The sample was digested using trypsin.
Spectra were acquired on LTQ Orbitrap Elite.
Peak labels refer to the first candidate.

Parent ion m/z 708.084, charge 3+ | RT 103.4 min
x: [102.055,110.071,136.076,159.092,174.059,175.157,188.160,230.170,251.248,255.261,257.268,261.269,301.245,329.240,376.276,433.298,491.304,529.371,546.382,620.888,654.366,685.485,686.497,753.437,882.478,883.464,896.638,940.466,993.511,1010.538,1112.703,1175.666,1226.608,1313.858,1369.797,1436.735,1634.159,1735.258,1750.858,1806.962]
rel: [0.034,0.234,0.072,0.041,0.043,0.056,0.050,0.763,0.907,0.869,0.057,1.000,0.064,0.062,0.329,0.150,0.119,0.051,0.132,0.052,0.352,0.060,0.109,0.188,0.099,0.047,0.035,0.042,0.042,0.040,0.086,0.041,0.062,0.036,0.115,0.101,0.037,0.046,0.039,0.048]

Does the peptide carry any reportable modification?
Yes, it has a TMT 6/10/11-plex tag on the N-terminus, a TMT 6/10/11-plex tag on K2 and a TMT 6/10/11-plex tag on K12.

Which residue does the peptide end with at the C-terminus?
Lysine [K].

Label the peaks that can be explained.
102.055: immonium E
136.076: immonium Y
230.170: whole tag
301.245: a1
329.240: b1
376.276: y1
491.304: y2
620.888: b7^2+
654.366: y3
686.497: b2
753.437: y4
882.478: y5
896.638: b4
993.511: y6-NH3
1010.538: y6
1112.703: b6
1226.608: y8
1369.797: b8
1436.735: y10

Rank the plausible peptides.
[TMT6plex]-VK[TMT6plex]PLSEQEVYDK[TMT6plex]
Reliability: very strong

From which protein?
UBC core domain-containing protein (MGAL_10B037495, A0A8B6EK71), residues 515 to 526.